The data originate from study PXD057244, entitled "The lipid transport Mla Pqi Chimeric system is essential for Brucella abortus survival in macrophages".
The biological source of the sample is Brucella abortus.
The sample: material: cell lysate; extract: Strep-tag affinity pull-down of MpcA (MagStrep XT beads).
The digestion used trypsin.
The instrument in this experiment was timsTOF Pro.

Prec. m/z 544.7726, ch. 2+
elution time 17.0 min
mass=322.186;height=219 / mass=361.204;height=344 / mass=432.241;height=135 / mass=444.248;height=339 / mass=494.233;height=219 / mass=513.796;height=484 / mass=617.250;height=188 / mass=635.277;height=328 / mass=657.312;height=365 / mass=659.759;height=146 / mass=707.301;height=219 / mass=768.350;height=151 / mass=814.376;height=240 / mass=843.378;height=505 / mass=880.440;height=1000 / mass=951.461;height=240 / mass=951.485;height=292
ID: HALDGYADVK
P(correct): 99%
Modifications: none; Formula: C48H73N13O16; Theoretical neutral mass: 1087.5298 Da; Cleavages seen: 7 of 9; Protein: 7-cyano-7-deazaguanine synthase (queC, Q57AT2); Position in protein: 146-155
Peak identities:
mz,ion
880.440,y(8)
843.378,b(8)
657.312,b(6)
361.204,y(3)
951.485,y(9)
322.186,b(3)
494.233,b(5)
432.241,y(4)